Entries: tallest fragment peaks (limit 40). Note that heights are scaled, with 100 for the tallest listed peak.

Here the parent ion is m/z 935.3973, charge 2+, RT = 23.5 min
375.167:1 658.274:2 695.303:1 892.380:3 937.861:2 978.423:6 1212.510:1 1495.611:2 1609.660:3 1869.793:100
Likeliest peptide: PYNPADYAPGEGYAGDGR
Assignment confidence: fairly confident
Modified residues: none
Matched intensity: 98%
Backbone bonds with an ion: 5 of 17
Source protein: Senescence domain-containing protein (PDIGIT_LOCUS12817, A0A9W4UPU6)
Species: Periconia digitata
Marked peaks:
375.167 1 b3+
658.274 2 b6+
695.303 1 y7+
892.380 3 b8+
937.861 2 ?
978.423 6 y10+
1212.510 1 y12+
1495.611 2 y15+
1609.660 3 y16+
1869.793 100 p+

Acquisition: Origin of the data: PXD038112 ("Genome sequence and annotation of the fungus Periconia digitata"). Organism: Periconia digitata. Conditions of this sample: strain: Y3 (CNCM I-4278); material: mycelium. Proteins were proteolysed with trypsin. The data come from timsTOF Pro.